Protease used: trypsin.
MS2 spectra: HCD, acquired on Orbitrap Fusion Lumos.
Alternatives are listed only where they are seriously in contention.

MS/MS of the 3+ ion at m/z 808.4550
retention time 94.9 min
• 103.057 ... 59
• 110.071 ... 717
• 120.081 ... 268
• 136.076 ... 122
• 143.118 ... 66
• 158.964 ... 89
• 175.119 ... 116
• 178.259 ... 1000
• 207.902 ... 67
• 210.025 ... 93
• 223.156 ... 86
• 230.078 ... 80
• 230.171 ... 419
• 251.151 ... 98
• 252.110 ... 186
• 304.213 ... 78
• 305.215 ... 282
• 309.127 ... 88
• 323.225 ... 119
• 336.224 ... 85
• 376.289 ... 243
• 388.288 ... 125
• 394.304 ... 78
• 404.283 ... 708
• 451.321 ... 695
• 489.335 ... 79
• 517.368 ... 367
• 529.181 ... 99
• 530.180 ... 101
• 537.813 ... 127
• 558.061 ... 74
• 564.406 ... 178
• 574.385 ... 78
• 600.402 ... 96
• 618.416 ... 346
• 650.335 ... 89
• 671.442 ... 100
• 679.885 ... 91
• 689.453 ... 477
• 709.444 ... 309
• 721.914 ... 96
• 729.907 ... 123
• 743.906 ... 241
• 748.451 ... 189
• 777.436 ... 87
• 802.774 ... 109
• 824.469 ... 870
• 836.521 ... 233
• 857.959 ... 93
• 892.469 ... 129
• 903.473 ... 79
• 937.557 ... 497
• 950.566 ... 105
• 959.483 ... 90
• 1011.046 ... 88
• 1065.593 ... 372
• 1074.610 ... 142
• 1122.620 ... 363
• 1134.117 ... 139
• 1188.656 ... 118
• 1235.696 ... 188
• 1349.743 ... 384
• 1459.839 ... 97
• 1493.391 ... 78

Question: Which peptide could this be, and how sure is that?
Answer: {"(+304.21)-VITAFNDDLNHLDSLK(+304.21)": 0.99}

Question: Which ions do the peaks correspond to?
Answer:
110.071	imm H
404.283	b1
451.321	y1
689.453	b4
1065.593	b7
517.368	b2
618.416	b3
305.215	whole tag
120.081	imm F
376.289	a1
836.521	b5
748.451	y4-H2O
564.406	y2
802.774	precursor-NH3 3+
950.566	b6
671.442	b4-H2O
600.402	b3-H2O
679.885	y9 2+
903.473	y13 2+